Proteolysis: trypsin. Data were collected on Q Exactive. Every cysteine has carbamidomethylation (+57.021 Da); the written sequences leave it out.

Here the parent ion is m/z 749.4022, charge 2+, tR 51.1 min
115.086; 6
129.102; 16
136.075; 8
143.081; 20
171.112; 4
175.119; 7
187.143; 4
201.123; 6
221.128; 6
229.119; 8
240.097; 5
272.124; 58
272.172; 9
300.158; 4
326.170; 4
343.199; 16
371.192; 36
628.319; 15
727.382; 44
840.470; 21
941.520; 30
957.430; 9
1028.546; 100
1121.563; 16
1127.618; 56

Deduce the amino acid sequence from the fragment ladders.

Taking the precursor at m/z 749.4022 with its charge of 2+, we get a neutral mass of 1496.790 Da.

Reading from the C-terminal end, the y series starts at water plus a proton (19.018):
y1 175.119: +156.101 = R
y2 272.172: +97.053 = P
y ion 628.319: +356.147 = a stretch of undetermined residues
y ion 727.382: +99.063 = V
y ion 840.470: +113.088 = L/I
y ion 941.520: +101.050 = T
y ion 1028.546: +87.026 = S
y ion 1127.618: +99.072 = V
Taking the last y ion from MH+ leaves 370.18 = a stretch of undetermined residues

The b series is read from the N-terminus and starts from a proton (1.007):
b2 143.081: +142.074 = a gap consistent with A + A
b3 272.124: +129.043 = E
b4 371.192: +99.068 = V

Sequence with mass gaps: <142.074>EVVSTLV<356.147>PR. Each L may be isoleucine.

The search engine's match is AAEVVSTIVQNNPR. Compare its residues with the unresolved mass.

142.074 Da is AA, whose residues add up to 142.074.
356.147 Da is QNN, whose residues add up to 356.144.
Calculated mass 1496.795 Da; observed 1496.790 Da.

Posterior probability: 99%
What each peak is: 115.086 -> a2+ | 143.081 -> b2+ | 175.119 -> y1+ | 201.123 -> internal EV-CO | 229.119 -> internal EV | 272.124 -> b3+ | 272.172 -> y2+ | 300.158 -> internal AEV | 343.199 -> a4+ | 371.192 -> b4+ | 628.319 -> y5+ | 727.382 -> y6+ | 840.470 -> y7+ | 941.520 -> y8+ | 1028.546 -> y9+ | 1127.618 -> y10+